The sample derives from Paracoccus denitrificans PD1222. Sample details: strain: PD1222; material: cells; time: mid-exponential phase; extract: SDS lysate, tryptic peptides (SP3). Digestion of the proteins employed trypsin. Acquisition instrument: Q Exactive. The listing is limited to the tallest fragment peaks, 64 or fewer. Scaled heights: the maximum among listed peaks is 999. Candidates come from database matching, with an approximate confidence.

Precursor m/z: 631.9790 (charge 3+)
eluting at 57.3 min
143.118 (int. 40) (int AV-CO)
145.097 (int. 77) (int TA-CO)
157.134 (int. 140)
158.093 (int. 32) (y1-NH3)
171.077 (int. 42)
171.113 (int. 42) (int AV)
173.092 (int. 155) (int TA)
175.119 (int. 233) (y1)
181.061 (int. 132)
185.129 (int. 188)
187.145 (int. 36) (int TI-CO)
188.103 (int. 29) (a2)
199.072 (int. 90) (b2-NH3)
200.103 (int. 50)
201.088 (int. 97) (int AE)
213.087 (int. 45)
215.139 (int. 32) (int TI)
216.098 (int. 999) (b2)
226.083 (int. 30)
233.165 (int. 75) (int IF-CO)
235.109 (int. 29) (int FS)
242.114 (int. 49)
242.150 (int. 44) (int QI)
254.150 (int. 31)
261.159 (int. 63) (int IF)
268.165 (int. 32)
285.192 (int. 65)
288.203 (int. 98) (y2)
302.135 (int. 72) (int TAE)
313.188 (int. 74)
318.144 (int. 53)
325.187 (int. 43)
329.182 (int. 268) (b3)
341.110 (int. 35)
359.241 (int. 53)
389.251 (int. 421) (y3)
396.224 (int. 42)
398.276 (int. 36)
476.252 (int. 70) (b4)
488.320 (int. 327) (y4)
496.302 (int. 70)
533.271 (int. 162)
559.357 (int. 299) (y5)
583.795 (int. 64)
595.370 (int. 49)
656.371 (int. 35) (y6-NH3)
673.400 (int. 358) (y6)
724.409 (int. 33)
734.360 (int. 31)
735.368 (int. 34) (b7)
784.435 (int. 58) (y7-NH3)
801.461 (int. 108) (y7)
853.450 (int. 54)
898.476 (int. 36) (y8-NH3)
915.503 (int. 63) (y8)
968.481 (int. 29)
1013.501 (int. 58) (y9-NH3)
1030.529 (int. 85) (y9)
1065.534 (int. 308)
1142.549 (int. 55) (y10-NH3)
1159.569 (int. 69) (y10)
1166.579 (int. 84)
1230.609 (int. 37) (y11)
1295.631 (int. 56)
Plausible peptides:
1. SQIFSTAEDNQNAVTIR - very high
Molecular formula: C79H128N24O30
Calculated monoisotopic mass: 1892.9228 Da
Error: -4.0 ppm
Matched intensity: 69%
Backbone bonds with an ion: 14 of 16
From protein: Chaperone protein DnaK (dnaK, A1B4E9)
Position in protein: 419-435
Taxon: Paracoccus denitrificans
Residues whose order the peaks leave open: S1-Q2, S5-T6
Probably co-isolated: IAAGLTAETPDEEVHALR, 3+, precursor 631.66. Ions: b2 at 185.13 | b4 at 313.19 | y3 at 359.24 | y4 at 496.30 | y5 at 595.37 | y6 at 724.41 | y7 at 853.45 | y8 at 968.48 | y9 at 1065.53 | y10 at 1166.58 | y11 at 1295.63